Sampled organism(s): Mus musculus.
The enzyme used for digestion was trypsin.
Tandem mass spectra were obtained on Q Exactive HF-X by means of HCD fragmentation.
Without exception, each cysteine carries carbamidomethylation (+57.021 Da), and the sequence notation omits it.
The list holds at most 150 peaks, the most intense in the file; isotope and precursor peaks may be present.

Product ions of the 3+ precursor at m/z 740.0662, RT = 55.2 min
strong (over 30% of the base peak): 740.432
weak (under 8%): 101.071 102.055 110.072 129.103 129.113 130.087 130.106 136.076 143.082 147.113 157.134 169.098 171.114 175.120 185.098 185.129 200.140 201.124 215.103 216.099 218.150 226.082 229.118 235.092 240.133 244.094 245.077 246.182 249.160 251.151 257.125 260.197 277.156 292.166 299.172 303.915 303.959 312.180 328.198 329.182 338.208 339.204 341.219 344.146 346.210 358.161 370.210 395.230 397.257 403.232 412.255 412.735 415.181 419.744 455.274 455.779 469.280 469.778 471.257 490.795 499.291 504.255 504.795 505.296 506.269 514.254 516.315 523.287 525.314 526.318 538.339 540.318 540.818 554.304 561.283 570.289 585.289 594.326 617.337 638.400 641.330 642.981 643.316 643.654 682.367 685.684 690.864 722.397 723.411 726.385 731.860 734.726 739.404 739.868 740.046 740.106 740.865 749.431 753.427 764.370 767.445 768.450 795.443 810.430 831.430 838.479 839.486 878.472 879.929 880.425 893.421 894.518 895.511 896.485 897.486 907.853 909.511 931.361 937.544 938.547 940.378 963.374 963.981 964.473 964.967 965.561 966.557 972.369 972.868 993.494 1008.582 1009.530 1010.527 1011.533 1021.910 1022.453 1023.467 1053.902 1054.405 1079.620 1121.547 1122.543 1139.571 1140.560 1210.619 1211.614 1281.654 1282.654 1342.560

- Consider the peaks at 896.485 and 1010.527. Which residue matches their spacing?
  The observed gap, 114.042, agrees with the residue mass of asparagine (N), 114.043.

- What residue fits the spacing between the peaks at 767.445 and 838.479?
  A difference of 71.034 is observed; it matches alanine (A), residue mass 71.037.

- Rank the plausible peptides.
  LASQAKPAAVAAENEEIGAHIK
Confidence: almost certain

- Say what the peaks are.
  m/z 147.113: y(1) +K
m/z 260.197: y(2) +I
m/z 397.257: y(3) +H
m/z 525.314: y(5) +GA
m/z 638.400: y(6) +I
m/z 896.485: y(8) +EE
m/z 1010.527: y(9) +N
m/z 1139.571: y(10) +E
m/z 570.289: y(10)++
m/z 1210.619: y(11) +A
m/z 1281.654: y(12) +A
m/z 641.330: y(12)++
m/z 690.864: y(13)++ +V
m/z 810.430: y(16)++ +PAA
m/z 185.129: b(2) +LA
m/z 471.257: b(5) +SQA
m/z 767.445: b(8) +KPA
m/z 838.479: b(9) +A
m/z 419.744: b(9)++
m/z 937.544: b(10) +V
m/z 469.280: b(10)++
m/z 1008.582: b(11) +A
m/z 504.795: b(11)++
m/z 1079.620: b(12) +A
m/z 540.318: b(12)++
m/z 726.385: b(15)++ +ENE
m/z 129.103: y(1)-H2O
m/z 130.087: y(1)-NH3
m/z 878.472: y(8)-H2O
m/z 993.494: y(9)-NH3
m/z 1121.547: y(10)-H2O
m/z 561.283: y(10)-H2O++
m/z 749.431: b(8)-H2O
m/z 157.134: a(2)
m/z 240.133: int(PAA)
m/z 328.198: int(QAK)
m/z 339.204: int(PAAV)
m/z 101.071: imm. Q
m/z 102.055: imm. E
m/z 110.072: imm. H
m/z 130.106: y(1)-H2O 13C
m/z 469.778: b(10)++ 13C
m/z 505.296: b(11)++ 13C
m/z 526.318: y(5) 13C
m/z 540.818: b(12)++ 13C
m/z 768.450: b(8) 13C
m/z 839.486: b(9) 13C
m/z 897.486: y(8) 13C
m/z 938.547: b(10) 13C
m/z 1011.533: y(9) 13C
m/z 1122.543: y(10)-H2O 13C
m/z 1211.614: y(11) 13C
m/z 1282.654: y(12) 13C

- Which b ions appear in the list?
  b2, b5, b8, b9, b10, b11, b12 and b15.

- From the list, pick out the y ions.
  y1, y2, y3, y5, y6, y8, y9, y10, y11, y12, y13 and y16.

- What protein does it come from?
  Talin-1 (Tln1, P26039), residues 1896 to 1917.

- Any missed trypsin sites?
  None.